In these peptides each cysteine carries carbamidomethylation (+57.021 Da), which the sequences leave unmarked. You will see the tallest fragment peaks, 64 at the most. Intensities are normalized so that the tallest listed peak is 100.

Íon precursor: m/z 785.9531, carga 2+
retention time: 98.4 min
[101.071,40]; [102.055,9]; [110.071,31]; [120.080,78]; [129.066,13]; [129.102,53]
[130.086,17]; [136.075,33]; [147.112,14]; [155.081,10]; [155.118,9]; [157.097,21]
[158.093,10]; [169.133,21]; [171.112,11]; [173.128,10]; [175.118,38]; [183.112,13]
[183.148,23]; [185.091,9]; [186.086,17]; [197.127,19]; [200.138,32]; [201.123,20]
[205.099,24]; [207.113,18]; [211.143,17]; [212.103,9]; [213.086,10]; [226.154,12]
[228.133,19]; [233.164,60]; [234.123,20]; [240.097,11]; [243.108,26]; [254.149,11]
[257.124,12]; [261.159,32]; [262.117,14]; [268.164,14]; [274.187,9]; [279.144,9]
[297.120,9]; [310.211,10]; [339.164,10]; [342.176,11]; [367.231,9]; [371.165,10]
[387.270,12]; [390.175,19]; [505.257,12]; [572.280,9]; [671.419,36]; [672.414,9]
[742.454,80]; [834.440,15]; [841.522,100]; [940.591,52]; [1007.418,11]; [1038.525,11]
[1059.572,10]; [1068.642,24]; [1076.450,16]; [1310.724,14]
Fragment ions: y1 +R (175.118) | y2 +V (274.187) | y3 +I (387.270) | y6 +GNI (671.419) | y7 +A (742.454) | y8 +V (841.522) | y9 +V (940.591) | y10 +Q (1068.642) | b2 +IF (261.159) | y1-NH3 (158.093) | a2 (233.164) | int. VAG (228.133) | int. GGQ (243.108) | int. FGG (262.117) | int. VAGN (342.176) | int. GGQQ (371.165) | int. FGGQ (390.175) | immonium Q (101.071) | immonium F (120.080)
Peptide matches:
1) IFGGQQVVAGNIIVR (very high)
Modified residues: none
Chemical formula: C71H119N21O19
Bonds covered: 9 of 14
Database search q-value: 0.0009
Order taken from the database: I1-F2, G3-Q5, G10-I12

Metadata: The digest was prepared with trypsin. Fragment spectra were generated by HCD and measured on Q Exactive.